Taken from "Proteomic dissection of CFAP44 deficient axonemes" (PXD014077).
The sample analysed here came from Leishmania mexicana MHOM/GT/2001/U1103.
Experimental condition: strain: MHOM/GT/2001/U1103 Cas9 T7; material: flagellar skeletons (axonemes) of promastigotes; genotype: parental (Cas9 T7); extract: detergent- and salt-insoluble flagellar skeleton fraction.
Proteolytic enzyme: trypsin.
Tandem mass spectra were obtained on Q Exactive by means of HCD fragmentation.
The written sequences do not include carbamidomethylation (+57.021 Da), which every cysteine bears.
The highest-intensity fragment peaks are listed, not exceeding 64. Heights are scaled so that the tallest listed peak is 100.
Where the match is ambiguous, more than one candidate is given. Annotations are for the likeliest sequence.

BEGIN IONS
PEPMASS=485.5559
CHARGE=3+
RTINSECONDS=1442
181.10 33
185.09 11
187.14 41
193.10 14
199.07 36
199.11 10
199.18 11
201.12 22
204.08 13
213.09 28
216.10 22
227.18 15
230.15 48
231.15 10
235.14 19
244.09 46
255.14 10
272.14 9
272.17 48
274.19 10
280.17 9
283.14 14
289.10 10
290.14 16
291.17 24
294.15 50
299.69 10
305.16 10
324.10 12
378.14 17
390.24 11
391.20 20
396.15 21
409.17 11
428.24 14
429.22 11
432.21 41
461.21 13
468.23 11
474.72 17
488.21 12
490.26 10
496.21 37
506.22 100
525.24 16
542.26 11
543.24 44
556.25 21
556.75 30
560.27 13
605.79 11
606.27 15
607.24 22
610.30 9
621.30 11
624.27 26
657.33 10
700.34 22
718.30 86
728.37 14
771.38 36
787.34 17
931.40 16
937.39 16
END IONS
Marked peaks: 294.15 -> y2 +M[Oxidation]K | 409.17 -> y3 +D | 496.21 -> y4 +S | 624.27 -> y5 +Q | 391.20 -> b3 +KFD | 506.22 -> b4 +D | 718.30 -> b6 +PD | 230.15 -> y2-CH4SO | 432.21 -> y4-CH4SO | 560.27 -> y5-CH4SO | 607.24 -> y5-NH3 | 488.21 -> b4-H2O
Candidates:
#1 KFDDPDLQSDM[Oxidation]K 0.99
From protein: Heat shock 70 kDa protein (LMXM_26_1240, E9AYA3) | Location: 77-88